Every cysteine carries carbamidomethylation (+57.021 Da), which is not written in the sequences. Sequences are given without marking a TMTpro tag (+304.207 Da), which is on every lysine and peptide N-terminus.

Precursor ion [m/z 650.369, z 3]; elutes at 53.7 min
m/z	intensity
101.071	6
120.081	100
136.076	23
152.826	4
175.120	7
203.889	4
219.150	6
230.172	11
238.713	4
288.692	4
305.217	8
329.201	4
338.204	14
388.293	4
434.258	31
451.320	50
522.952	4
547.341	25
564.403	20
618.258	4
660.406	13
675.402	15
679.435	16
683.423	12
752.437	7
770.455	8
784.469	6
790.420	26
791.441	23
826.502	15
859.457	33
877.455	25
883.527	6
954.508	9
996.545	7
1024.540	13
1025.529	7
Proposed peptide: ELQDSFVFDIK
Est. probability: 99%
Formula: C78[13C]14H143N15[15N]4O26
Theoretical neutral mass: 1948.0803 Da
Bond coverage: 10 of 10
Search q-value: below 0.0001
Protein match: GRB2-associated-binding protein 2 (Gab2, Q9Z1S8)
Residues: 81-91
Species: Mus musculus
Measured neutral mass: 1948.085 Da
Order not fixed by the main ion series: none
Peak identities: 120.081 [immonium F], 451.320 [y1], 859.457 [b5-H2O], 434.258 [b1], 790.420 [b4], 877.455 [b5], 547.341 [b2], 564.403 [y2], 679.435 [y3], 826.502 [y4], 675.402 [b3], 1024.540 [b6], 305.217 [cleaved tag], 101.071 [immonium Q]

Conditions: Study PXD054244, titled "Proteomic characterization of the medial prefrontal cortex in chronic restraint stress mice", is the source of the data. The origin of the sample is Mus musculus. Experimental condition: material: medial prefrontal cortex. The digest was prepared with trypsin. Measurements were performed with Orbitrap Fusion Lumos as the instrument.